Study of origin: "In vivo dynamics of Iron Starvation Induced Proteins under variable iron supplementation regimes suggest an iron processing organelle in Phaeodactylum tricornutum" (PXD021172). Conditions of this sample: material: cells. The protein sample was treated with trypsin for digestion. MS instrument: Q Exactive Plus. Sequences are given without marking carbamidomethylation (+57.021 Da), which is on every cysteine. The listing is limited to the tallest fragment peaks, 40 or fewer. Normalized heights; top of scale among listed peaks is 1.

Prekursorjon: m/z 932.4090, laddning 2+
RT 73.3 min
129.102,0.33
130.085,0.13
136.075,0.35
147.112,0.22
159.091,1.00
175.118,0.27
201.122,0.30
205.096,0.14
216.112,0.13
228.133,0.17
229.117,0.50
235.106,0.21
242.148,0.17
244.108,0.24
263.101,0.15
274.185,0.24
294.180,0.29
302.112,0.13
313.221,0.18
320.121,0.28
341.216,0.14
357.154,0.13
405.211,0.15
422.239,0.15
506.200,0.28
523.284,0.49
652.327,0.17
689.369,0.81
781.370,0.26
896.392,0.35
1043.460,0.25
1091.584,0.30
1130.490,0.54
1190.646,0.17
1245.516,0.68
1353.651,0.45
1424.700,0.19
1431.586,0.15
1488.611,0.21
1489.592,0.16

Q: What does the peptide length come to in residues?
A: Number of residues: 15.

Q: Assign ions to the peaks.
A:
129.102	y1-H2O
130.085	y1-NH3
147.112	y1
159.091	Imm-W
201.122	a2
205.096	FG internal
216.112	GW-CO internal
229.117	b2
235.106	SF internal
244.108	GW internal
263.101	DF internal
294.180	y2
302.112	WD internal
320.121	DFG internal
405.211	y3-NH3
422.239	y3
506.200	DFGW internal
523.284	y4
652.327	y5
781.370	y6
896.392	y7
1043.460	y8
1130.490	y9
1245.516	y10
1431.586	y11
1488.611	y12

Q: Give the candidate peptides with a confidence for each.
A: IDFGWDSFDEETQFK
Certainty: 99%
Alternatives: n/a

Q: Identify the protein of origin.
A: Fucoxanthin-chlorophyll a-c binding protein F, chloroplastic (FCPF, Q41094), residues 151 to 165; number of other genes with the same peptide: 1.

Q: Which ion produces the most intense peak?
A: Ion Imm-W is the peak at m/z 159.091: the immonium ion of tryptophan.

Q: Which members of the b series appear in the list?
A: b2.

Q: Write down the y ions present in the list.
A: y1, y2, y3, y4, y5, y6, y7, y8, y9, y10, y11 and y12.